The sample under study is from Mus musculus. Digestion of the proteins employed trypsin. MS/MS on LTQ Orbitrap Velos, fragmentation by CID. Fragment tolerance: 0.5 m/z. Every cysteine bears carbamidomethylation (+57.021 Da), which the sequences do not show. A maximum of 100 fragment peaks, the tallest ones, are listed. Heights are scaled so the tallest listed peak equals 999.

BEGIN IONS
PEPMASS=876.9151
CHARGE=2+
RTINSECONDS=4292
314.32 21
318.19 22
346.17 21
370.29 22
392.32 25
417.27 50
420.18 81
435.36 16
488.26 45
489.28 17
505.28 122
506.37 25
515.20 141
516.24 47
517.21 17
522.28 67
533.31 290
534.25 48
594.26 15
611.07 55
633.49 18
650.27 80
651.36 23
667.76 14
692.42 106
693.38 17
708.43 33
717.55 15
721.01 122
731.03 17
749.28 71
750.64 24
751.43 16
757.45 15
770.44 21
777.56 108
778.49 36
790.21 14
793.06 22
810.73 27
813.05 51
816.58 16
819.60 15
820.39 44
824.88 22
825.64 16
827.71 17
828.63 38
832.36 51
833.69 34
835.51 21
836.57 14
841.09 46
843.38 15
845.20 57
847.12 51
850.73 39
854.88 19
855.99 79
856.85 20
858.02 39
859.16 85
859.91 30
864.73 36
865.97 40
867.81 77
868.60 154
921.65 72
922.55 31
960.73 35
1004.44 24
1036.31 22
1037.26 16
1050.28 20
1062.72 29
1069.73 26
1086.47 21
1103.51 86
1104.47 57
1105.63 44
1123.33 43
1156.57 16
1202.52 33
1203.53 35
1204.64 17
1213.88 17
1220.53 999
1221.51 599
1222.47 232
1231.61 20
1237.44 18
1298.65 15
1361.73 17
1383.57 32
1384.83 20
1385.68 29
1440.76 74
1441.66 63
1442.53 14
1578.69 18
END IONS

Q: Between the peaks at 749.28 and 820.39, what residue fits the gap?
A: With a residue mass of 71.04, alanine (A) matches the gap of 71.11.

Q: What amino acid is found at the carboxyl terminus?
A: The residue is arginine (R).

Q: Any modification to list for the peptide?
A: Yes, it is modified: oxidation on M15.

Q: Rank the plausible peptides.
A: GAALGYPSDTAVQEM[Oxidation]AR
Est. probability: 99%

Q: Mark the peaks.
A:
370.29: b5
505.28: a6
515.20: b6-H2O
522.28: y4
533.31: b6
534.25: b6 13C
650.27: y5
651.36: y5 13C
692.42: y12++
721.01: y13++
749.28: y6
777.56: y14++
813.05: y15++
820.39: y7
832.36: b9
1004.44: b11
1103.51: b12
1104.47: b12 13C
1202.52: y11-H2O
1220.53: y11
1221.51: y11 13C
1231.61: b13
1383.57: y12
1440.76: y13
1441.66: y13 13C
1578.69: b16